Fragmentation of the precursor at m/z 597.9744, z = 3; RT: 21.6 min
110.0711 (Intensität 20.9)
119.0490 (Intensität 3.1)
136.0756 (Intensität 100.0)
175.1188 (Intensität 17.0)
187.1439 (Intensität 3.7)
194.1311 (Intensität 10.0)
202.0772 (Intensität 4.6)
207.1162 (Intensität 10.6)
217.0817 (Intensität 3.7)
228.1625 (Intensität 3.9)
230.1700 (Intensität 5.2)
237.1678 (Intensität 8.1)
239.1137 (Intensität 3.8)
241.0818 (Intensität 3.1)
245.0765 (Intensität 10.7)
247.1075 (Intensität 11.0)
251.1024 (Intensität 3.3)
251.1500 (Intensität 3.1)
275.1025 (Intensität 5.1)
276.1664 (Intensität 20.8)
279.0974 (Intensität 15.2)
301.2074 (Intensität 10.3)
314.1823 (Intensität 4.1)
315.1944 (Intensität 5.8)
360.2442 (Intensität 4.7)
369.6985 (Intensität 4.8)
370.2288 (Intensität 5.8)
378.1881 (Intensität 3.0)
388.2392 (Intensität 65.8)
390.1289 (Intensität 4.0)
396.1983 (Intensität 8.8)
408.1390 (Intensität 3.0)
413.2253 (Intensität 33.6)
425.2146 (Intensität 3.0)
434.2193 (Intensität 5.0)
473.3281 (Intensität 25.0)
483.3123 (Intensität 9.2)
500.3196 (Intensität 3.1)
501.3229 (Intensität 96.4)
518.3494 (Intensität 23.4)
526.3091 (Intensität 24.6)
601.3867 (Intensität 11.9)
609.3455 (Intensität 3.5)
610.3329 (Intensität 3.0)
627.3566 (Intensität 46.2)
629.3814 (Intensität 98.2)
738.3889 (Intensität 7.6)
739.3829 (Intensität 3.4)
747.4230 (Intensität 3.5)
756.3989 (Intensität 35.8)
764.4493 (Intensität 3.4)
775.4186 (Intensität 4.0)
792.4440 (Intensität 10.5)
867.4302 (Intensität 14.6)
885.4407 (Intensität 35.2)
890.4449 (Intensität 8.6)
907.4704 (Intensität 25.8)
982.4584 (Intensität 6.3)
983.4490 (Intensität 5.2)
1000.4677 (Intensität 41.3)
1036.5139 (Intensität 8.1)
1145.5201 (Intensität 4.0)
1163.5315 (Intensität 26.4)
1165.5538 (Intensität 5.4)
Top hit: (+229.16)-ASIQYDEETLHTR 99%
Modified residues: a TMT 6/10/11-plex tag on the N-terminus
Formula: C74[13C]4H123N20[15N]O27
Monoisotopic mass: 1790.9002 Da
Precursor mass error: +0.7 ppm
Cleavages seen: 12 of 12
Observed mass: 1790.901 Da
Annotation: 136.0756 (immonium Y); 629.3814 (b(4)); 501.3229 (b(3)); 388.2392 (b(2)); 627.3566 (y(5)); 1000.4677 (y(8)); 756.3989 (y(6)); 885.4407 (y(7)); 413.2253 (y(3)); 1163.5315 (y(9)); 907.4704 (b(6)); 473.3281 (a(3)); 526.3091 (y(4)); 110.0711 (immonium H); 276.1664 (y(2)); 175.1188 (y(1)); 279.0974 (int(YD)); 867.4302 (y(7)-H2O); 601.3867 (a(4)); 245.0765 (int(DE)); 207.1162 (y(3)++); 792.4440 (b(5)); 301.2074 (b(1)); 483.3123 (b(3)-H2O); 396.1983 (y(3)-NH3); 890.4449 (b(6)-NH3); 1036.5139 (b(7)); 738.3889 (y(6)-H2O); 982.4584 (y(8)-H2O); 370.2288 (b(2)-H2O); 1165.5538 (b(8)); 230.1700 (whole tag); 983.4490 (y(8)-NH3); 434.2193 (y(7)-H2O++); 369.6985 (y(6)-H2O++); 360.2442 (a(2)); 314.1823 (y(5)++); 775.4186 (b(5)-NH3); 390.1289 (int(YDE-H2O)); 1145.5201 (y(9)-H2O); 239.1137 (int(HT)); 217.0817 (int(DE-CO)); 609.3455 (y(5)-H2O); 764.4493 (a(5)); 251.1024 (int(YD-CO)); 251.1500 (int(LH)); 408.1390 (int(YDE)); 610.3329 (y(5)-NH3)

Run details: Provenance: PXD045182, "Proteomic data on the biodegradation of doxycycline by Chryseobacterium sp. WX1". The sample originates from Chryseobacterium sp. P567. Conditions of this sample: strain: WX1; material: cells; time: 24 h; medium: doxycycline degradation medium. Digestion of the proteins employed trypsin. The mass spectrometer used was Orbitrap Exploris 480, with HCD as the fragmentation method.